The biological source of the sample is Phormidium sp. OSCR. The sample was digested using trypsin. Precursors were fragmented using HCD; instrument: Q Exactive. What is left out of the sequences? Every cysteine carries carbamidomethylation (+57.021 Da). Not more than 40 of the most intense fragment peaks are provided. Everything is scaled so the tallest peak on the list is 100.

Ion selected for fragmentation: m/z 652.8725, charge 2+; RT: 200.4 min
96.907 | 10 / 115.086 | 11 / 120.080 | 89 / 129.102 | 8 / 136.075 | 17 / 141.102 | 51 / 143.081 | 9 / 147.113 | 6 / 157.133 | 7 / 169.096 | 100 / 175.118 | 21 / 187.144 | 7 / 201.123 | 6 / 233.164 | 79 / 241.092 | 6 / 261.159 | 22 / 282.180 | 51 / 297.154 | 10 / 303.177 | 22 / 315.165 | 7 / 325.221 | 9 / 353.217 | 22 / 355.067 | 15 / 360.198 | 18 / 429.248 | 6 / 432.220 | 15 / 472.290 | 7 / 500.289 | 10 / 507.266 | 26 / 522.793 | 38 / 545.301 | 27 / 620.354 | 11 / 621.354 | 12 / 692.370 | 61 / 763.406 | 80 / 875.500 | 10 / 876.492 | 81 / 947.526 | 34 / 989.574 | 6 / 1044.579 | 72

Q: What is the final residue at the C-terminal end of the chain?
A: R (arginine).

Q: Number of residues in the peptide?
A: 12 residues in total.

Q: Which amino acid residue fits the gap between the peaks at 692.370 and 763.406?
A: The gap is 71.036, which matches alanine (A), residue mass 71.037.

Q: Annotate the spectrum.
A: y1 +R at 175.118, y3 +GA at 303.177, y4 +E at 432.220, y5 +I at 545.301, y6 +F at 692.370, y7 +A at 763.406, y8 +L at 876.492, y9 +A at 947.526, y10 +P at 1044.579, y10(2+) at 522.793, b2 +FL at 261.159, b4 +PA at 429.248, a2 at 233.164, PA-CO internal at 141.102, PA internal at 169.096, LPA internal at 282.180, PALA internal at 353.217, PALAF internal at 500.289, imm F at 120.080

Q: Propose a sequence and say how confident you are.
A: FLPALAFIEGAR (confident, 99%)

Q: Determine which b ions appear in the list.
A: b2 and b4.

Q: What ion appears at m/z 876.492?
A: That peak, m/z 876.492, is y8: the last 8 residues (LAFIEGAR), charge 1+.

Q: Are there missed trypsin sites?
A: Count: 0.

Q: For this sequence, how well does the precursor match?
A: The computed m/z is 652.8717; the error is therefore +1.2 ppm.